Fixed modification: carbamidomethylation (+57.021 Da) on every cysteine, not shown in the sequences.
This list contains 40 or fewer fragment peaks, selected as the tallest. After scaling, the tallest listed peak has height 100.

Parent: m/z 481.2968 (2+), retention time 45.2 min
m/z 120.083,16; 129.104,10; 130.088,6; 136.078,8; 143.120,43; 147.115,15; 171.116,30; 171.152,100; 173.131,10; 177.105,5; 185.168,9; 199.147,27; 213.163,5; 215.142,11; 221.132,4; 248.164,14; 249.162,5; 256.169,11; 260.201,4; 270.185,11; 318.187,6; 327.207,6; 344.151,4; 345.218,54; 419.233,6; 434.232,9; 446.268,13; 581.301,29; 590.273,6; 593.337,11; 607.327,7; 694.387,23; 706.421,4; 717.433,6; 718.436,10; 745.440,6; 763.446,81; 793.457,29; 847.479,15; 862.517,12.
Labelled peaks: 171.152: a2, 763.446: y7, 345.218: y3, 199.147: b2, 120.083: imm F, 147.115: y1, 248.164: y2, 446.268: y4, 862.517: y8, 256.169: b3, 593.337: y5, 129.104: y1-H2O, 745.440: y7-H2O, 130.088: y1-NH3, 327.207: y3-H2O, 419.233: internal-GLFT, 318.187: internal-GLF, 706.421: y6
Match: VVGLFTPTK
Assignment confidence: 99%
Theoretical neutral mass: 960.5644 Da
Precursor mass error: +15.2 ppm
Cleavages seen: 8 of 8
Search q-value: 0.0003
Protein match: ABC transporter permease (BTBSAS_50134, A0A1D2LMK8)
Observed mass: 960.579 Da
Further peaks fit a co-eluting peptide: AVVLFGETK (2+, m/z 482.29): 171.116: b2, 270.185: b3, 434.232: y4, 581.301: y5, 694.387: y6, 793.457: y7

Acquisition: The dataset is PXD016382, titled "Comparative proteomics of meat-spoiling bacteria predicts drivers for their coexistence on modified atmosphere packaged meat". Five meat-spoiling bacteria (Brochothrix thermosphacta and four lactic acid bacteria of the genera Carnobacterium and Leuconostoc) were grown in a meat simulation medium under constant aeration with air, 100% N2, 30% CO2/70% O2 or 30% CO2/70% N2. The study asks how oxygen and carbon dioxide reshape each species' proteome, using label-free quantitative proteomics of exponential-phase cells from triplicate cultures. Sample details: material: bacterial cells; medium: meat simulation medium; time: exponential growth phase. Protease used: trypsin. Tandem mass spectra were obtained on Q Exactive HF-X by means of HCD fragmentation.